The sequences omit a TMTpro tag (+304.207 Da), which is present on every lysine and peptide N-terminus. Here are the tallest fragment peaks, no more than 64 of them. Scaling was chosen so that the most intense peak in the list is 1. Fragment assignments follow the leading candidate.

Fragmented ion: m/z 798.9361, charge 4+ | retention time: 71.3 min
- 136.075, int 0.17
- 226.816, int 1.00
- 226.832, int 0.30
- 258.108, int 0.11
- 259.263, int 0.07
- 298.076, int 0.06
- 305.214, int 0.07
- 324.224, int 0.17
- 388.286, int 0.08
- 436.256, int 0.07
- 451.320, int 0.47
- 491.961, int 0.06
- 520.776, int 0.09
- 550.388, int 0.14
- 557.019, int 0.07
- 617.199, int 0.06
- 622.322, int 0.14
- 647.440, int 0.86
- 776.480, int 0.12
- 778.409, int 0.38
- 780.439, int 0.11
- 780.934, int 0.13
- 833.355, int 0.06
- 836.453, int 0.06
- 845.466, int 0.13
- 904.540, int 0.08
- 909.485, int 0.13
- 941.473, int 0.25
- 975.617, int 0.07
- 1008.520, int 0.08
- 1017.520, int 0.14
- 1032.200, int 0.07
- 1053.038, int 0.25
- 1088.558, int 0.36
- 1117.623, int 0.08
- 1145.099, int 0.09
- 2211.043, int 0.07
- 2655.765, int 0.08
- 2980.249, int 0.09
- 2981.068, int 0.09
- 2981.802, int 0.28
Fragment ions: 451.320 y1 | 550.388 y2 | 647.440 y3 | 324.224 y3 2+ | 776.480 y4 | 904.540 y5 | 436.256 b1 | 622.322 b3 | 778.409 b5 | 941.473 b6 | 780.439 b9 2+ | 909.485 b11 2+ | 1017.520 b13 2+ | 1053.038 b14 2+ | 1088.558 b15 2+ | 1145.099 b16 2+ | 1117.623 y15-H2O 2+ | 836.453 b10-NH3 2+ | 1008.520 b13-H2O 2+ | 258.108 QE internal | 136.075 imm(Y) | 305.214 intact tag | 780.934 b9 2+ M+1
Proposed peptide: MADVGYVSKEESEAAIQEPVK - near certain, 99%
Modified residues: only the fixed ones
Elemental formula: C122[13C]21H233N27[15N]6O45S
Theoretical neutral mass: 3191.7206 Da
Precursor mass error: -1.6 ppm
Intensity explained: 62%
Cleavages seen: 14 of 20
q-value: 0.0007
Protein: Penicillin-binding protein 1A (mrcA, Q6MRC8)
Residues: 234-254
Organism: Bdellovibrio bacteriovorus

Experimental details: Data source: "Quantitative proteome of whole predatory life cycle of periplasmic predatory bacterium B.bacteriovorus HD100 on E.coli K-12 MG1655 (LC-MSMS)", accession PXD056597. The origin of the sample is Bdellovibrio bacteriovorus HD100. Conditions of this sample: strain: HD100 and K-12 MG1655; material: cell pellet; genotype: wild type; medium: Ca/HEPES buffer. Protein digestion was performed with trypsin. Measured on Orbitrap Fusion Lumos.